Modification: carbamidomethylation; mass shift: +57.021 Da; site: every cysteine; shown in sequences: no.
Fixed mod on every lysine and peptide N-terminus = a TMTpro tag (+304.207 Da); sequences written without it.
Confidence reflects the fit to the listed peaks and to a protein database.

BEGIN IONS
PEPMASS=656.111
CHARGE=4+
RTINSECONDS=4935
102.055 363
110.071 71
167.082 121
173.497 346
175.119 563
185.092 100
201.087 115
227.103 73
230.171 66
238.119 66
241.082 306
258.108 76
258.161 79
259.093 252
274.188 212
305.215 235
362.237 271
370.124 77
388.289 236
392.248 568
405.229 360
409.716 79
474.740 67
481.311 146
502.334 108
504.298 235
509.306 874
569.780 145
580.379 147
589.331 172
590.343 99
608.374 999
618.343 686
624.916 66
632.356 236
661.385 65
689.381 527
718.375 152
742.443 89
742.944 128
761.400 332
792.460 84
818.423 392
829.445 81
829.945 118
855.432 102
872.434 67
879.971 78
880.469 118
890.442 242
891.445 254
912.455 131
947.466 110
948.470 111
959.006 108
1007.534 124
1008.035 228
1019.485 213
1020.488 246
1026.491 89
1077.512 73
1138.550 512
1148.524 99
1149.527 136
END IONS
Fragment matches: {"imm(E)": 102.055, "imm(H)": 110.071, "y1+": 175.119, "whole tag": 305.215, "b1+": 362.237, "a2+": 481.311, "b2+": 509.306, "y10++": 569.780, "a3+": 580.379, "y5+": 589.331, "b3+": 608.374, "y6+": 718.375, "b9++": 742.443, "b9++ M+1": 742.944, "b5+": 792.460, "y12++": 829.445, "y12++ M+1": 829.945, "y7+": 855.432, "y13++": 879.971, "y13++ M+1": 880.469, "y8+": 912.455, "y15++": 959.006, "y16++": 1007.534, "y16++ M+1": 1008.035, "y10+": 1138.550}
Proposed peptide: GFVPSATSKPEGHESLVDR (99%)
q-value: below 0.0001; Source protein: Valine--tRNA ligase (Vars1, Q9Z1Q9); Taxon: Mus musculus; Neutral mass: 2620.415 Da; Stretches of unproven order: S8-K9, P10-E11, S15-D18
Probably co-isolated: SPEAEEEEEQVMVR/3 at m/z 655.99, with y2+ 274.188, y3+ 405.229, y4+ 504.298, b3+ 618.343, y5+ 632.356, b4+ 689.381, y6+ 761.400, b5+ 818.423, y7+ 890.442, b6+ 947.466, y8+ 1019.485, y9+ 1148.524

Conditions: Source species: Mus musculus. Protease: trypsin. Instrument and fragmentation method: Orbitrap Fusion, HCD.